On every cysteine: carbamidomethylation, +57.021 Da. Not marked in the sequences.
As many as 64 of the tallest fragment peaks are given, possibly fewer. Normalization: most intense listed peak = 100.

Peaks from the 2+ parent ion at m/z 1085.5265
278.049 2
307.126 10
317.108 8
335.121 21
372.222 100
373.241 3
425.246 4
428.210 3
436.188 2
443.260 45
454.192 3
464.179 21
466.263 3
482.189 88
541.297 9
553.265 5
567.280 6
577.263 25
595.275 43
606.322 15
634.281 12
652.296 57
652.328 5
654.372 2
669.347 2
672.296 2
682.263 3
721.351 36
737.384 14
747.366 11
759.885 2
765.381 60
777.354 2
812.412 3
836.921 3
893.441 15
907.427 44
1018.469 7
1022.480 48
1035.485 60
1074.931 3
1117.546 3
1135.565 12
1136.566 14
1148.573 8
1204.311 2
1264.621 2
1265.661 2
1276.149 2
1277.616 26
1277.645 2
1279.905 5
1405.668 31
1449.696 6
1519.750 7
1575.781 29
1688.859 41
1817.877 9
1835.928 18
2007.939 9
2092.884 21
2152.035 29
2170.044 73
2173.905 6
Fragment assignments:
m/z 721.351: y6+
m/z 759.885: y13++
m/z 1575.781: y14+
m/z 1688.859: y15+
m/z 482.189: b5+
m/z 595.275: b6+
m/z 652.296: b7+
m/z 907.427: b10+
m/z 1449.696: b14+
m/z 1117.546: y9-NH3+
m/z 893.441: y16-H2O++
m/z 464.179: b5-H2O+
m/z 577.263: b6-H2O+
m/z 634.281: b7-H2O+
m/z 1018.469: b11-H2O+
m/z 567.280: a6+
m/z 2170.044: parent+
Proposed peptides:
* DPPGDLGSPAERWATSDRSR (prob. 90%)
Modified residues: none; Monoisotopic mass: 2169.0199 Da; Precursor mass error: +8.5 ppm; Explained intensity: 44%; Order not fixed by the main ion series: D1-D5, S8-A10, E11-A14, T15-R20

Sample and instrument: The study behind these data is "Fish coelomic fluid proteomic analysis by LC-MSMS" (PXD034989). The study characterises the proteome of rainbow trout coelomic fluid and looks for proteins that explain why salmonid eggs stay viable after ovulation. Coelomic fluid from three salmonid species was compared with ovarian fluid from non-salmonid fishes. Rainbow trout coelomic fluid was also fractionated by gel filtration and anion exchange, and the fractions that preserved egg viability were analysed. The proteins were cleaved with trypsin. Instrument for these spectra: timsTOF Pro.